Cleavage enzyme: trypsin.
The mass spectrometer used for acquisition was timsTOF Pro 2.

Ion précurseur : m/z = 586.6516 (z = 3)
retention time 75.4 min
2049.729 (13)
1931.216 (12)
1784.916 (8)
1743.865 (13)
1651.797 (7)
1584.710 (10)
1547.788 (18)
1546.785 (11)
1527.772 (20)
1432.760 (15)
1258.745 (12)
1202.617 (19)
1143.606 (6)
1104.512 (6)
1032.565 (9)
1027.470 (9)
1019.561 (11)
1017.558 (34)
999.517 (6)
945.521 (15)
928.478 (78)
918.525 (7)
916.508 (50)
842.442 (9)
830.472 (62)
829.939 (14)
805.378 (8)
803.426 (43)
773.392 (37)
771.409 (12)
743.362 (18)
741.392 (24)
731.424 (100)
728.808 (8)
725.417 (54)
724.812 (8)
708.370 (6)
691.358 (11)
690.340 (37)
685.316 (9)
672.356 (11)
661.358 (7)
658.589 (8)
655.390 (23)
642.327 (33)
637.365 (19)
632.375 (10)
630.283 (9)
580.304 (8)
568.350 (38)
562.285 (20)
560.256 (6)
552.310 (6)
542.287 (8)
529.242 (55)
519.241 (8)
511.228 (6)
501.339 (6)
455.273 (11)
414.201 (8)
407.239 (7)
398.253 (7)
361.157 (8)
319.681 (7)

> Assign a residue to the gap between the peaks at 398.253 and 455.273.
With a residue mass of 57.021, glycine (G) matches the gap of 57.020.

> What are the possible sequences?
RLQGLSASDVTEQIIK (90%)

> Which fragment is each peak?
{"501.339": "y4", "731.424": "y6", "945.521": "y8", "1032.565": "y9", "552.310": "y10 2+", "398.253": "b3", "455.273": "b4", "568.350": "b5", "655.390": "b6", "407.239": "b8 2+", "928.478": "b9", "672.356": "y13-NH3 2+", "319.681": "b6-NH3 2+", "741.392": "b14-NH3 2+"}

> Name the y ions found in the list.
y4, y6, y8, y9 and y10.